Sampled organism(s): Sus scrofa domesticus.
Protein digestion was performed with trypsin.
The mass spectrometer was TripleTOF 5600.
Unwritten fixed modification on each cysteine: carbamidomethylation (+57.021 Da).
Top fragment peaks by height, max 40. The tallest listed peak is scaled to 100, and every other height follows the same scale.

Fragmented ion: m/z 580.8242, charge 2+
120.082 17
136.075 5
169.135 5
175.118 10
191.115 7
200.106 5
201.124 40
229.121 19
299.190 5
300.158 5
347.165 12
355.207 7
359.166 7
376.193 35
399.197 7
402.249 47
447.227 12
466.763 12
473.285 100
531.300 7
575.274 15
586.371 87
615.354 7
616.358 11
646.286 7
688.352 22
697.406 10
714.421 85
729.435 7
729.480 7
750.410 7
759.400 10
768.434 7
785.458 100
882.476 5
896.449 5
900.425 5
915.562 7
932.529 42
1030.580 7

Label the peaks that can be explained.
175.12: y1; 402.25: y4; 473.29: y5; 586.37: y6; 714.42: y7; 785.46: y8; 932.53: y9; 466.76: y9^2+; 229.12: b2; 376.19: b3; 447.23: b4; 575.27: b5; 759.40: b7; 697.41: y7-NH3; 768.43: y8-NH3; 201.12: a2; 120.08: Imm-F

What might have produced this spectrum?
DLFAQIAGAVR
Match confidence: almost certain, 99%

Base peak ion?
m/z 785.458 is identified as y8, representing the last 8 residues (AQIAGAVR), charge 1+.

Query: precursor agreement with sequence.
Error in ppm: -1.0 (calculated m/z 580.8248).

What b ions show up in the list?
b2, b3, b4, b5 and b7.

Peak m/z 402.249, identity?
The ion observed at m/z 402.249 is y4. It represents the last 4 residues (GAVR), charge 1+.